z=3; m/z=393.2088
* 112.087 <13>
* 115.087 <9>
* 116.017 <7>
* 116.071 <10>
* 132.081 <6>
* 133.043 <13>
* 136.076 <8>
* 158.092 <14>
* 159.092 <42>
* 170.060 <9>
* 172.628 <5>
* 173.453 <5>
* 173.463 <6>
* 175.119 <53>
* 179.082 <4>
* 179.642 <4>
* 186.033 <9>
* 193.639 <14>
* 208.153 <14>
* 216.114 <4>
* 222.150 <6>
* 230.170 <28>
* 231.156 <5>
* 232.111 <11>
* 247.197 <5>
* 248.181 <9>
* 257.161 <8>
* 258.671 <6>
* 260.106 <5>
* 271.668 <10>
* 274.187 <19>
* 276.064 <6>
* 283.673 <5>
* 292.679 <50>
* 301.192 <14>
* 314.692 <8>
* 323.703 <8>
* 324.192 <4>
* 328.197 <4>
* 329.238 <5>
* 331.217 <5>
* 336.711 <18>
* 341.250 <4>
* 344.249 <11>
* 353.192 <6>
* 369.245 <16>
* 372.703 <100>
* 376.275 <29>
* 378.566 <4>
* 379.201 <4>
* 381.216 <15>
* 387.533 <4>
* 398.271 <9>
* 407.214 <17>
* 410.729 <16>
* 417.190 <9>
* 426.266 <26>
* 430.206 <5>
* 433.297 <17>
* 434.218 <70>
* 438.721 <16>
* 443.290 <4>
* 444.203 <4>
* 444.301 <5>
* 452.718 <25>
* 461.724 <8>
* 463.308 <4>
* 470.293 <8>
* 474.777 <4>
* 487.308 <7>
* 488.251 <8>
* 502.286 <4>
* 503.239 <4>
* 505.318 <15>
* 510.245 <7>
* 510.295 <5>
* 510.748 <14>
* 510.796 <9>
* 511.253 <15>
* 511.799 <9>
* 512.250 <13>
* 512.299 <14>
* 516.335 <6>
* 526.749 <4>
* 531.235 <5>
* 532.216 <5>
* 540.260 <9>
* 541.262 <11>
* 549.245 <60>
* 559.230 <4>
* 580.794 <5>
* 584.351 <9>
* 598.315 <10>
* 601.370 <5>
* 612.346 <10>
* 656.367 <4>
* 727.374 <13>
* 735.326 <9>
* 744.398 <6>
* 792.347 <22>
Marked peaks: 175.119 is y1+ +R; 274.187 is y2+ +V; 434.218 is y3+ +C(+57.02); 549.245 is y4+ +D; 735.326 is y5+ +W; 792.347 is y6+ +G; 193.639 is b1++ +(+229.16)-R; 443.290 is b2+ +G; 222.150 is b2++; 744.398 is b4+ +WD; 372.703 is b4++; 452.718 is b5++ +C(+57.02); 158.092 is y1-NH3+; 257.161 is y2-NH3+; 417.190 is y3-NH3+; 531.235 is y4-H2O+; 532.216 is y4-NH3+; 426.266 is b2-NH3+; 612.346 is b3-NH3+; 727.374 is b4-NH3+; 444.203 is b5-NH3++; 387.533 is p-NH3+++; 232.111 is internal C(+57.02)V-CO; 260.106 is internal C(+57.02)V; 276.064 is internal DC(+57.02); 112.087 is imm R-NH3; 133.043 is imm C(cam); 159.092 is imm W; 230.170 is whole tag
Best hit: (+229.16)-RGWDC(+57.02)VR (confidence 99%)
Mods: a TMT 6/10/11-plex tag on the N-terminus and carbamidomethylation on C5; Theoretical neutral mass: 1176.6025 Da; Error: +1.8 ppm; Bonds covered: 6 of 6; From protein: Kunitz-type protease inhibitor 1 (SPINT1, O43278); Residues: 83-89; Species: Homo sapiens; Order not shown by the fragments: none

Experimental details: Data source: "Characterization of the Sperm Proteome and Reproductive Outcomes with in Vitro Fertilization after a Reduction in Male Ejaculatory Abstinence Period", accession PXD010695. Source organism: Homo sapiens. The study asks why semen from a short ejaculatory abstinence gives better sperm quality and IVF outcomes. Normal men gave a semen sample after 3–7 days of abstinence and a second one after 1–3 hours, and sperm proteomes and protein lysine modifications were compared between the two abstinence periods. The sample: material: sperm from semen; clinical group: normal. Digestion was done with trypsin. Instrument = Orbitrap Fusion; fragmentation = HCD.